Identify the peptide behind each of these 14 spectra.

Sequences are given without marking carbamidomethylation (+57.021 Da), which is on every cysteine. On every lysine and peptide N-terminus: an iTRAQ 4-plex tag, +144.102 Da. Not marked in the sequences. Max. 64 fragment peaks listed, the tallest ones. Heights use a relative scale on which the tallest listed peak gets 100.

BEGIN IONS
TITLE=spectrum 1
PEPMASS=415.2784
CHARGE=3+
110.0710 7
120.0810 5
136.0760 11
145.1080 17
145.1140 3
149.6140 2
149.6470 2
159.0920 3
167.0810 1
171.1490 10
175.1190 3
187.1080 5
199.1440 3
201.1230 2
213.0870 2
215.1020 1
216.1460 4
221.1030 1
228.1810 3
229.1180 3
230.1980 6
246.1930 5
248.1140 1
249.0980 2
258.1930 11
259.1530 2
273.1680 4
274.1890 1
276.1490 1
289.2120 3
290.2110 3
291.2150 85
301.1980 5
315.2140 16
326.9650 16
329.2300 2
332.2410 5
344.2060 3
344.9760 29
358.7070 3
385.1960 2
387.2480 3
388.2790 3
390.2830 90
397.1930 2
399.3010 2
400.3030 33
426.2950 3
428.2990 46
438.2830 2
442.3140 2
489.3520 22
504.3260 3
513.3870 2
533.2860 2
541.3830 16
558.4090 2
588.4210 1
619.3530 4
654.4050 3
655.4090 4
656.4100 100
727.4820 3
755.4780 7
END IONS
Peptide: LGILDVVVK (confidence 0.99)
Matched intensity: 74%
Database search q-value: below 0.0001
From protein: Peroxisomal bifunctional enzyme (Ehhadh, Q9DBM2)
Location: 164-172
Taxon: Mus musculus
Observed mass: 1242.813 Da
Ion assignments:
145.1080  cleaved tag
171.1490  int VV-CO
187.1080  int DV-CO
199.1440  int VV
201.1230  int LD-CO
215.1020  int DV
229.1180  int LD
230.1980  a1
258.1930  b1
274.1890  y1-NH3
291.2150  y1
315.2140  b2
390.2830  y2
400.3030  a3
428.2990  b3
489.3520  y3
513.3870  a4
541.3830  b4
588.4210  y4
656.4100  b5
727.4820  a6
755.4780  b6

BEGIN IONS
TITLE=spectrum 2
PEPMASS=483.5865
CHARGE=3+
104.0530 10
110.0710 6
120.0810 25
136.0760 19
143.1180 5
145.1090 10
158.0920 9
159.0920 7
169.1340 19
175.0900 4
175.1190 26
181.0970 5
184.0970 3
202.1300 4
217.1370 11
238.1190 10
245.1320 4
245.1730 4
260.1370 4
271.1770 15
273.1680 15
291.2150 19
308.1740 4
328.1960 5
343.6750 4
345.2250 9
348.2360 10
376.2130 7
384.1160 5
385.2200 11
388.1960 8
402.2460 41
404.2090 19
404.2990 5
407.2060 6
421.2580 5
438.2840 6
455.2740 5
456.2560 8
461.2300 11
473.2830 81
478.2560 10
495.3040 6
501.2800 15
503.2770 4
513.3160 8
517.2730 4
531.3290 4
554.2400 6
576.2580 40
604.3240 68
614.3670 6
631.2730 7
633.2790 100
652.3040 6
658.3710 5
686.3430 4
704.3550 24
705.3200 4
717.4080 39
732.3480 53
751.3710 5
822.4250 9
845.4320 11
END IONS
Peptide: GAMGDGVLMAGGIR (confidence 0.99)
Matched intensity: 69%
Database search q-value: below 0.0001
Observed mass: 1447.738 Da
Ion assignments:
104.0530  immonium M
145.1090  cleaved tag
158.0920  y1-NH3
175.1190  y1
202.1300  b1
217.1370  int LM-CO
245.1320  int LM
245.1730  a2
271.1770  y2-NH3
273.1680  b2
328.1960  y3-NH3
345.2250  y3
376.2130  a3
385.2200  y4-NH3
402.2460  y4
404.2090  b3
456.2560  y5-NH3
461.2300  b4
473.2830  y5
576.2580  b5
604.3240  y6
633.2790  b6
704.3550  a7
717.4080  y7
732.3480  b7
845.4320  b8

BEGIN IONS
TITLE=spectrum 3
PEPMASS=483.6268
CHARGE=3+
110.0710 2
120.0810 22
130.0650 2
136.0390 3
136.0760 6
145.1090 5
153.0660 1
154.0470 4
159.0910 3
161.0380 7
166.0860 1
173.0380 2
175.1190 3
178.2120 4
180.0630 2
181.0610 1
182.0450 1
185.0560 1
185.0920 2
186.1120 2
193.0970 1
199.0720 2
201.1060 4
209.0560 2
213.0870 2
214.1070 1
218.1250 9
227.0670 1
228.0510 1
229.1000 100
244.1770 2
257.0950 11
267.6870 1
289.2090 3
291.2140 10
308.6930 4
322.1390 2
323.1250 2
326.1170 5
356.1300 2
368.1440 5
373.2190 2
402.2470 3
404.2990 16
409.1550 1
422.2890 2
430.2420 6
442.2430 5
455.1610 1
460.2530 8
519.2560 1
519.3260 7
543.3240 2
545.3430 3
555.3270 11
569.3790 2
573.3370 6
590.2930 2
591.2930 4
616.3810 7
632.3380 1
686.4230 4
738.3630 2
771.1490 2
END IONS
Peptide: VESILFPDLK (confidence 0.99)
Matched intensity: 32%
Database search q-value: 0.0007
From protein: Dynein axonemal heavy chain 3 (Dnah3, Q8BW94)
Location: 526-535
Taxon: Mus musculus
Observed mass: 1447.859 Da
Ion assignments:
120.0810  immonium F
145.1090  cleaved tag
244.1770  b1
291.2140  y1
308.6930  y4++
373.2190  b2
404.2990  y2
442.2430  b3-H2O
460.2530  b3
519.3260  y3
545.3430  a4
555.3270  b4-H2O
573.3370  b4
616.3810  y4
686.4230  b5

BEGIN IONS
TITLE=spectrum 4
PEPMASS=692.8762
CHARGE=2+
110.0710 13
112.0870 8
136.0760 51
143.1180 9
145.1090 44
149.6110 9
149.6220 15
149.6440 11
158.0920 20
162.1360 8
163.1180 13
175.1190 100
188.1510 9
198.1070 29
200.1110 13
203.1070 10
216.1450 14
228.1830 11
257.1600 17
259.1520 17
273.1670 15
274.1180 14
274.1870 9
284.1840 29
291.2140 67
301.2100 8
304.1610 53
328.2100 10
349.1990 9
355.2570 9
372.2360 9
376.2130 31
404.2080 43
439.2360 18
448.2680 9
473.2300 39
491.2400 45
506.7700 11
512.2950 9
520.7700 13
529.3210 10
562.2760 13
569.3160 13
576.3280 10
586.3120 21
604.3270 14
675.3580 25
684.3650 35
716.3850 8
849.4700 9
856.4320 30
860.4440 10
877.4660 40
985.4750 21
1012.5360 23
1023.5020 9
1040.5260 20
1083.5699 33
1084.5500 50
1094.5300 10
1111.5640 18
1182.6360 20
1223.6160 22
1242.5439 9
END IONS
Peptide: RVEGFSGYAVR (confidence 0.99)
Matched intensity: 47%
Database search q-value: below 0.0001
From protein: Sperm microtubule inner protein 8 (Spmip8, Q6IMH0)
Location: 153-163
Taxon: Mus musculus
Observed mass: 1383.738 Da
Ion assignments:
112.0870  immonium R-NH3
136.0760  immonium Y
145.1090  cleaved tag
158.0920  y1-NH3
175.1190  y1
257.1600  y2-NH3
274.1870  y2
301.2100  b1
439.2360  b7++
512.2950  b3-NH3
520.7700  b8++
529.3210  b3
569.3160  b4-NH3
684.3650  prec-NH3++
716.3850  b5-NH3
849.4700  a7
856.4320  y8
860.4440  b7-NH3
877.4660  b7
985.4750  y9
1012.5360  a8
1023.5020  b8-NH3
1040.5260  b8
1083.5699  a9
1084.5500  y10
1094.5300  b9-NH3
1111.5640  b9

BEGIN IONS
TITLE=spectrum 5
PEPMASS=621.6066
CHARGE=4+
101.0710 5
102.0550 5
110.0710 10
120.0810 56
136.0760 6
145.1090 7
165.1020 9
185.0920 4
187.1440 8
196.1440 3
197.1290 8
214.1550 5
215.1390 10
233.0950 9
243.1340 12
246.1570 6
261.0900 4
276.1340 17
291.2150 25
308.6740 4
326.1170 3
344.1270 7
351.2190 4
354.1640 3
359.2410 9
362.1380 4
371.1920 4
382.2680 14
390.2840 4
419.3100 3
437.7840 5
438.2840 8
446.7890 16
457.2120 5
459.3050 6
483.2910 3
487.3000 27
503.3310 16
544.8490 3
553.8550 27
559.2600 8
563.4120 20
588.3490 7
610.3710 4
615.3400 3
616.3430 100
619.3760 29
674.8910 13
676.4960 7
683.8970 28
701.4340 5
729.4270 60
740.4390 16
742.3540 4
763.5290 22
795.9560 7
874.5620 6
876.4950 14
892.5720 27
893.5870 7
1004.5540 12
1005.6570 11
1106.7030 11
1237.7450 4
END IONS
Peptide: TLQEIFQIEMTIESIKK (confidence 0.99)
Matched intensity: 88%
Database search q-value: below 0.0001
From protein: Tektin-3 (Tekt3, Q6X6Z7)
Location: 368-384
Taxon: Mus musculus
Observed mass: 2482.397 Da
Ion assignments:
101.0710  immonium Q
102.0550  immonium E
120.0810  immonium F
145.1090  cleaved tag
187.1440  int TI-CO
197.1290  int TI-H2O
215.1390  int TI
233.0950  int MT
243.1340  int EI
246.1570  b1
261.0900  int EM
276.1340  int FQ
291.2150  y1
344.1270  int EMT-H2O
359.2410  b2
362.1380  int EMT
371.1920  int LQE
382.2680  y4++
437.7840  y5-H2O++
446.7890  y5++
459.3050  a3
487.3000  b3
503.3310  y6++
544.8490  y7-H2O++
553.8550  y7++
563.4120  y2
588.3490  a4
610.3710  y8-H2O++
616.3430  b4
619.3760  y8++
674.8910  y9-H2O++
676.4960  y3
683.8970  y9++
701.4340  a5
729.4270  b5
740.4390  y10++
763.5290  y4
795.9560  y11-NH3++
874.5620  y5-H2O
876.4950  b6
892.5720  y5
1004.5540  b7
1005.6570  y6
1106.7030  y7
1237.7450  y8

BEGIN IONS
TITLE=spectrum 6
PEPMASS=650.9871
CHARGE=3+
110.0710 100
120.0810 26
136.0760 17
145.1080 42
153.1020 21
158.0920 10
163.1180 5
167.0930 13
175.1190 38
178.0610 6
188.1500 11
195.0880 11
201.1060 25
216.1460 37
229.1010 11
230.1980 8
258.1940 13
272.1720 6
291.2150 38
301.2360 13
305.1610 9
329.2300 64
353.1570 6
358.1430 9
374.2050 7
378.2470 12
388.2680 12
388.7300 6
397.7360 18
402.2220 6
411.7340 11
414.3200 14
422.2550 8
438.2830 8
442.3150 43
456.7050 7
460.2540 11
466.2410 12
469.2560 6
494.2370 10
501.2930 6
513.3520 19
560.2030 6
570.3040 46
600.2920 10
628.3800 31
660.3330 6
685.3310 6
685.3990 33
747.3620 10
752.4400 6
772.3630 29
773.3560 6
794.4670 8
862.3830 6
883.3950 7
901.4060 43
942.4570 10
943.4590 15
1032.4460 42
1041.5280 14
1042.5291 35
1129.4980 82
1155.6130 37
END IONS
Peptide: AIIADGHPMESDTFFR (confidence 0.99)
Matched intensity: 67%
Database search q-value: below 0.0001
From protein: Fascin-3 (Fscn3, Q9QXW4)
Location: 325-340
Taxon: Mus musculus
Observed mass: 1949.939 Da
Ion assignments:
110.0710  immonium H
120.0810  immonium F
145.1080  cleaved tag
158.0920  y1-NH3
167.0930  int GH-CO
175.1190  y1
188.1500  a1
195.0880  int GH
201.1060  int PM-CO
216.1460  b1
229.1010  int PM
301.2360  a2
305.1610  y2-NH3
329.2300  b2
358.1430  int PME
411.7340  b7++
414.3200  a3
442.3150  b3
469.2560  y3
513.3520  b4
560.2030  int PMESD
570.3040  y4
628.3800  b5
685.3310  y5
685.3990  b6
772.3630  y6
883.3950  y7-H2O
901.4060  y7
1032.4460  y8
1129.4980  y9

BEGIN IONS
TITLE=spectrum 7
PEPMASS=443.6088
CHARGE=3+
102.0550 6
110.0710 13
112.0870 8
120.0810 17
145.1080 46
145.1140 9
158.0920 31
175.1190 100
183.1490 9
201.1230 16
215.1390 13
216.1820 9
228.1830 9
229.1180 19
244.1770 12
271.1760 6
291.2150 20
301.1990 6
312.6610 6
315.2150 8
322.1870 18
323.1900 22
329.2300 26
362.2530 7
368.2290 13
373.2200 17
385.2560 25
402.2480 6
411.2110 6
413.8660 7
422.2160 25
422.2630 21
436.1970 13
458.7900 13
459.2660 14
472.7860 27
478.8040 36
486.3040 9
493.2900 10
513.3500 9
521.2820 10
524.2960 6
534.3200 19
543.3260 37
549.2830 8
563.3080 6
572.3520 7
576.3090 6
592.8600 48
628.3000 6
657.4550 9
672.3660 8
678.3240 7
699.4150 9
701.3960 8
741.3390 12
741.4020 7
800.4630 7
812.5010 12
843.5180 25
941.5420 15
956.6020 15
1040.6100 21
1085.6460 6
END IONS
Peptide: VELGEKPLR (confidence 0.99)
Matched intensity: 54%
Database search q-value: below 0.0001
From protein: Extended synaptotagmin-1 (Esyt1, Q3U7R1)
Location: 174-182
Taxon: Mus musculus
Observed mass: 1327.805 Da
Ion assignments:
102.0550  immonium E
112.0870  immonium R-NH3
145.1080  cleaved tag
158.0920  y1-NH3
175.1190  y1
216.1820  a1
244.1770  b1
271.1760  y2-NH3
329.2300  y4++
368.2290  y3-NH3
373.2200  b2
385.2560  y3
402.2480  int EK
422.2630  y6++
459.2660  int GEK
472.7860  b6++
478.8040  y7++
486.3040  b3
534.3200  y8-H2O++
543.3260  b4
572.3520  int LGEK
657.4550  y4
672.3660  b5
843.5180  y6
956.6020  y7
1085.6460  y8

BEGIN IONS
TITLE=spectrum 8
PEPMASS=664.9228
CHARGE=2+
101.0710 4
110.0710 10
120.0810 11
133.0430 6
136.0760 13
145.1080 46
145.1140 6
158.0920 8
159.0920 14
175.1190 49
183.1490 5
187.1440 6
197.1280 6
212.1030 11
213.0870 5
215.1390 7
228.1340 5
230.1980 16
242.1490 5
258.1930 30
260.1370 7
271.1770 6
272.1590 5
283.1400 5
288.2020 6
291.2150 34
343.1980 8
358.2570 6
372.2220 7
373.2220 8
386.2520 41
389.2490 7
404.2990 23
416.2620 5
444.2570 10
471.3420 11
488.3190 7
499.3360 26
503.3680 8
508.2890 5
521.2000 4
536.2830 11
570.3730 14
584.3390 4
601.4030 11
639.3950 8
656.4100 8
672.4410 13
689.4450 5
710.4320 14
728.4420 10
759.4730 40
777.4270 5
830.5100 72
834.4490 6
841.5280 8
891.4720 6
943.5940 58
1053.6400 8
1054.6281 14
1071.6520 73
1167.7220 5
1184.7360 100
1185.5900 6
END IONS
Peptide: LQLASAIVTLR (confidence 0.99)
Matched intensity: 66%
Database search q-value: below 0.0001
From protein: Nuclear pore membrane glycoprotein 210-like (Nup210l, Q9D2F7)
Location: 1022-1032
Taxon: Mus musculus
Observed mass: 1327.831 Da
Ion assignments:
101.0710  immonium Q
145.1080  cleaved tag
158.0920  y1-NH3
175.1190  y1
187.1440  int TL-CO
197.1280  int TL-H2O
215.1390  int TL
230.1980  a1
242.1490  int QL
258.1930  b1
271.1770  y2-NH3
272.1590  int LAS
288.2020  y2
343.1980  int LASA
358.2570  a2
372.2220  y3-NH3
386.2520  b2
389.2490  y3
471.3420  a3
488.3190  y4
499.3360  b3
570.3730  b4
601.4030  y5
639.3950  b5-H2O
656.4100  prec-NH3++
672.4410  y6
710.4320  b6-H2O
728.4420  b6
759.4730  y7
830.5100  y8
841.5280  b7
943.5940  y9
1053.6400  y10-H2O
1054.6281  y10-NH3
1071.6520  y10

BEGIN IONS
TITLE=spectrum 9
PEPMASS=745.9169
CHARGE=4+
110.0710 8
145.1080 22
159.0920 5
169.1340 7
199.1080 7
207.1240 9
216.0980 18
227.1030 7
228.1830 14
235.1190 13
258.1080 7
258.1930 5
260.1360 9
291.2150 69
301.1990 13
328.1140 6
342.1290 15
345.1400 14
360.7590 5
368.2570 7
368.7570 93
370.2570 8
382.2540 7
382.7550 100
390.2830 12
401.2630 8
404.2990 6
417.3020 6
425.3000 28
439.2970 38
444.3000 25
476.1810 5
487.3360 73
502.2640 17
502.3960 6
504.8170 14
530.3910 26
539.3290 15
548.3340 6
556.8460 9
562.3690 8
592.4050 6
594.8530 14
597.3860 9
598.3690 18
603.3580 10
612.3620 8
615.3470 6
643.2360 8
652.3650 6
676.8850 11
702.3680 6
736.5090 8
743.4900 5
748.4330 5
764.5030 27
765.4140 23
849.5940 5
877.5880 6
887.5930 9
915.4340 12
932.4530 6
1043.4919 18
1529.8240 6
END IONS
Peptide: IKPHLMSQEVPEDWDKQPVK (confidence 0.99)
Matched intensity: 72%
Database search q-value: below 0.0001
From protein: Protein disulfide-isomerase (P4hb, P09103)
Location: 353-372
Taxon: Mus musculus
Observed mass: 2979.638 Da
Ion assignments:
110.0710  immonium H
145.1080  cleaved tag
159.0920  immonium W
199.1080  int PE-CO
207.1240  int PH-CO
216.0980  int SQ
227.1030  int PE
235.1190  int PH
258.1080  int QE
258.1930  b1
291.2150  y1
342.1290  int PED
345.1400  int SQE
370.2570  int KP
382.7550  b4++
390.2830  y2
401.2630  int KQ
439.2970  b5++
444.3000  y5++
476.1810  int MSQE
487.3360  y3
502.3960  a2
504.8170  b6++
530.3910  b2
539.3290  b7-H2O++
548.3340  b7++
594.8530  y7++
597.3860  y4-H2O
598.3690  y4-NH3
603.3580  b8-H2O++
612.3620  b8++
643.2360  int PEDWD
652.3650  y8++
676.8850  b9++
702.3680  int WDKQ
736.5090  a4
764.5030  b4
765.4140  y10++
849.5940  a5
877.5880  b5
887.5930  y5
915.4340  int PEDWDK
1529.8240  y10

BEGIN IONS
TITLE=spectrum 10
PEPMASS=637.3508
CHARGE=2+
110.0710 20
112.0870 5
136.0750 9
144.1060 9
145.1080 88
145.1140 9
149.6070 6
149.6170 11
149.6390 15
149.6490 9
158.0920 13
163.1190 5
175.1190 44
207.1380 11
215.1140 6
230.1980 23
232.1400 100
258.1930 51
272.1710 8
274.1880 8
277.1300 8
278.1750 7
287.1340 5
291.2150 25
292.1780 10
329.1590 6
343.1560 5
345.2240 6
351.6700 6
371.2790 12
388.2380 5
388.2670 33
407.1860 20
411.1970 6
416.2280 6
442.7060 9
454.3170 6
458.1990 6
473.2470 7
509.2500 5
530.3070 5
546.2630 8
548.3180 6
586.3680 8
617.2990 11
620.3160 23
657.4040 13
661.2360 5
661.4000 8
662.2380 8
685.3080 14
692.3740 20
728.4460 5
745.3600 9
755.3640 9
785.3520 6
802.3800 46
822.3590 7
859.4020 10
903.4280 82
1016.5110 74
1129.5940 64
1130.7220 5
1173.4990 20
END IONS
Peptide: IITGGAAAQDGR (confidence 0.99)
Matched intensity: 56%
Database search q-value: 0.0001
From protein: Disks large homolog 1 (Dlg1, Q811D0)
Location: 258-269
Taxon: Mus musculus
Observed mass: 1272.687 Da
Ion assignments:
112.0870  immonium R-NH3
145.1080  cleaved tag
158.0920  y1-NH3
175.1190  y1
215.1140  y2-NH3
230.1980  a1
232.1400  y2
258.1930  b1
287.1340  int TGGA
329.1590  y3-H2O
371.2790  b2
454.3170  b3-H2O
458.1990  y4-NH3
546.2630  y5
586.3680  b5
617.2990  y6
657.4040  b6
728.4460  b7
745.3600  y8
785.3520  y9-NH3
802.3800  y9
903.4280  y10
1016.5110  y11

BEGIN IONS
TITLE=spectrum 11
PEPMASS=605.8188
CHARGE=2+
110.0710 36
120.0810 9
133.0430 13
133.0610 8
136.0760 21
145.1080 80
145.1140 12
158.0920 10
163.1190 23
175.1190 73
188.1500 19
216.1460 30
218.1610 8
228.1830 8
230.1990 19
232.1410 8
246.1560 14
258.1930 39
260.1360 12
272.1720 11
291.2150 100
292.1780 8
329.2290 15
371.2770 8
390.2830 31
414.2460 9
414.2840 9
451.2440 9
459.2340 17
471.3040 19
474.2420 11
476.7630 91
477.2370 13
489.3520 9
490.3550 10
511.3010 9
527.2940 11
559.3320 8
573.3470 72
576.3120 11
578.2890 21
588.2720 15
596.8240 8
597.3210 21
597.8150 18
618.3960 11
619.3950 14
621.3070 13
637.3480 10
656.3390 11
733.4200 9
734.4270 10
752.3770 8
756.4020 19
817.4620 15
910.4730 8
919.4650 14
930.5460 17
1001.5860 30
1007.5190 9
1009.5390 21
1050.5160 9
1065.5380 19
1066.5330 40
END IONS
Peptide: FYSGTGYK (confidence 0.90)
Matched intensity: 20%
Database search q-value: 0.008
From protein: V-type proton ATPase subunit a (Tcirg1, Q91W06)
Location: 816-823
Taxon: Mus musculus
Observed mass: 1209.623 Da
Ion assignments:
120.0810  immonium F
136.0760  immonium Y
145.1080  cleaved tag
291.2150  y1
292.1780  b1
511.3010  y3
756.4020  y6
919.4650  y7

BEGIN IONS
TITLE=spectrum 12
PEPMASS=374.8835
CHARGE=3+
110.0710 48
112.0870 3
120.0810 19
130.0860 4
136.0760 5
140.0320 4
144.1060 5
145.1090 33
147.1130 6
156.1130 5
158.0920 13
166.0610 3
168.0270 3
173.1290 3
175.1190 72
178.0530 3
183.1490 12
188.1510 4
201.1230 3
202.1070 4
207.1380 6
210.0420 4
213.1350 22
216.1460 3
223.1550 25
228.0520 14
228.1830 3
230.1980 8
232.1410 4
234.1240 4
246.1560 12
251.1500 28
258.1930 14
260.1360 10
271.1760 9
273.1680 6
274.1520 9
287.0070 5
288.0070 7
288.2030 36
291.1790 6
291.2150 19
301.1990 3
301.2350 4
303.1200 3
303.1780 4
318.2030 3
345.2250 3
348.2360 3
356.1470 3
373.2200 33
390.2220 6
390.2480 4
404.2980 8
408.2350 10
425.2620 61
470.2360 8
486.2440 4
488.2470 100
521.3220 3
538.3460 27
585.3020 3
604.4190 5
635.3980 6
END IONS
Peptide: LDDPLHLR (confidence 0.99)
Matched intensity: 70%
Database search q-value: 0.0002
From protein: Huntingtin-interacting protein 1-related protein (Hip1r, Q9JKY5)
Location: 642-649
Taxon: Mus musculus
Observed mass: 1121.629 Da
Ion assignments:
110.0710  immonium H
112.0870  immonium R-NH3
145.1090  cleaved tag
158.0920  y1-NH3
175.1190  y1
213.1350  y3++
223.1550  int LH-CO
230.1980  a1
251.1500  int LH
258.1930  b1
271.1760  y2-NH3
288.2030  y2
318.2030  y5++
345.2250  a2
373.2200  b2
408.2350  y3-NH3
425.2620  y3
470.2360  b3-H2O
488.2470  b3
521.3220  y4-NH3
538.3460  y4
585.3020  b4
635.3980  y5

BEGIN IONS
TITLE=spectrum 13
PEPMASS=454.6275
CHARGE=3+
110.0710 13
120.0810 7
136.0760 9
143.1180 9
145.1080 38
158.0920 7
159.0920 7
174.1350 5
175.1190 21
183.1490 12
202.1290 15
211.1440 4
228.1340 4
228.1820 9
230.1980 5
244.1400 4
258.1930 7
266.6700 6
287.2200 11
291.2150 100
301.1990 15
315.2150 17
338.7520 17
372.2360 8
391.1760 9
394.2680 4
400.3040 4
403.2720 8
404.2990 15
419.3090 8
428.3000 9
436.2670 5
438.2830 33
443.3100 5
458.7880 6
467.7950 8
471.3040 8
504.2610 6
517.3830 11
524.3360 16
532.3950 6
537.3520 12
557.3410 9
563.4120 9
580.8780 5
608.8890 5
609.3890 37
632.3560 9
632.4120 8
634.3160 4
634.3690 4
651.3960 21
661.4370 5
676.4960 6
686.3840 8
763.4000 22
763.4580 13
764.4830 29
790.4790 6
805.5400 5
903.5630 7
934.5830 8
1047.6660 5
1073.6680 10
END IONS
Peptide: GIIEELKK (confidence 0.98)
Matched intensity: 41%
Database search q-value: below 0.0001
Observed mass: 1360.861 Da
Ion assignments:
145.1080  cleaved tag
174.1350  a1
202.1290  b1
287.2200  a2
291.2150  y1
315.2150  b2
338.7520  y3++
394.2680  y4-H2O++
400.3040  a3
403.2720  y4++
428.3000  b3
458.7880  y5-H2O++
467.7950  y5++
524.3360  y6++
557.3410  b4
563.4120  y2
580.8780  y7++
676.4960  y3
686.3840  b5
805.5400  y4
934.5830  y5
1047.6660  y6

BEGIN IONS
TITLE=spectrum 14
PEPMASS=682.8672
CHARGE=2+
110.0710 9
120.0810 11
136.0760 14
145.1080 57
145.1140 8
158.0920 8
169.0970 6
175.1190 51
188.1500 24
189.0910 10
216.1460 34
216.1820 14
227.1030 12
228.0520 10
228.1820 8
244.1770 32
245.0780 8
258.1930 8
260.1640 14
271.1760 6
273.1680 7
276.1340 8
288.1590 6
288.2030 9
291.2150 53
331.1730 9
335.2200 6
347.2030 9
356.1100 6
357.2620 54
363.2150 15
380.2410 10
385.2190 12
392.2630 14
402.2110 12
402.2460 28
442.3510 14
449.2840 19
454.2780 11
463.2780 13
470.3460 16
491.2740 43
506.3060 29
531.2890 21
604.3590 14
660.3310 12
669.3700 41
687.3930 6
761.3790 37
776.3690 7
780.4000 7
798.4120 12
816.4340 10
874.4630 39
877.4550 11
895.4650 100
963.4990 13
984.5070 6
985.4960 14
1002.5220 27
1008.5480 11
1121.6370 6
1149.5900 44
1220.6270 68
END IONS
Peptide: AFQLTEENIR (confidence 0.99)
Matched intensity: 45%
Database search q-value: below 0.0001
From protein: Poly(A) RNA polymerase, mitochondrial (Mtpap, Q9D0D3)
Location: 199-208
Taxon: Mus musculus
Observed mass: 1363.720 Da
Ion assignments:
120.0810  immonium F
145.1080  cleaved tag
158.0920  y1-NH3
175.1190  y1
188.1500  a1
216.1460  b1
271.1760  y2-NH3
276.1340  int FQ
288.2030  y2
335.2200  a2
363.2150  b2
385.2190  y3-NH3
402.2460  y3
463.2780  a3
491.2740  b3
531.2890  y4
604.3590  b4
660.3310  y5
687.3930  b5-H2O
761.3790  y6
816.4340  b6-H2O
874.4630  y7
963.4990  b7
984.5070  y8-H2O
985.4960  y8-NH3
1002.5220  y8
1149.5900  y9

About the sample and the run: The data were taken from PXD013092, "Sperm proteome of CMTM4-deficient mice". The sample comes from Mus musculus. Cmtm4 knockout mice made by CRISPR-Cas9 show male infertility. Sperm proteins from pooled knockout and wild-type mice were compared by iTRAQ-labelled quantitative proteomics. Conditions of this sample: material: sperm; itraq mix: Cmtm4 knockout and wild type. Protease used: trypsin. Instrument of acquisition: Q Exactive.